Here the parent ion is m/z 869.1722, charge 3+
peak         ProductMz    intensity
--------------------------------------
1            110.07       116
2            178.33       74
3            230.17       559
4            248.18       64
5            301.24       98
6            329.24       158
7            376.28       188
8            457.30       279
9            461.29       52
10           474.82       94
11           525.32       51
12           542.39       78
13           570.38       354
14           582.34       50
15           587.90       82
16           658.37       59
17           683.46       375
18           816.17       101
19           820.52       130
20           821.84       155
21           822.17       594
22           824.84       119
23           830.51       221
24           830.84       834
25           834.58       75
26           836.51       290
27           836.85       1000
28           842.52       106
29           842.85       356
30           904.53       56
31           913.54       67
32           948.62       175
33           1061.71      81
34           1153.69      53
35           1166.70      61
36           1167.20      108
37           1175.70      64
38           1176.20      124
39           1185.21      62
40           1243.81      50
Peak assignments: intact tag 230.17; b4 683.46; b3 570.38; p-H3PO4(3+) 836.51; b2 457.30; y1 376.28; y4 948.62; b1 329.24; b5 820.52; immonium H 110.07; a1 301.24; y4(2+) 474.82; y6(2+) 587.90; y5 1061.71; a3 542.39; y3 834.58; b6(2+) 461.29; b7(2+) 525.32; y7-H3PO4 1243.81; b8(2+) 582.34
Candidate: (tmt)-VQLLHTQNTS(ph)LINTK(tmt)K(tmt)
Match confidence: fairly confident
Next best: (tmt)-VQLLHTQNT(ph)SLINTK(tmt)K(tmt) - doubtful
Same sequence; the site is what is uncertain.
Mods: a TMT 6/10/11-plex tag on the N-terminus, phosphorylation on S10, a TMT 6/10/11-plex tag on K15 and a TMT 6/10/11-plex tag on K16
Intensity explained: 44%
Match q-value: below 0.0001
Measured neutral mass: 2604.495 Da
Residues whose order the peaks leave open: T9-S10, T14-K15

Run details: Organism of origin: Mus musculus. Sample details: strain: C57BL/6J; material: quadriceps muscle; extract: TiO2 phosphopeptide enrichment (acetyl-lysine flow-through); sex: female; mixed groups: young, aged, aged + Corylin, pooled reference. Proteolysis was carried out with trypsin. Run on Orbitrap Fusion Lumos.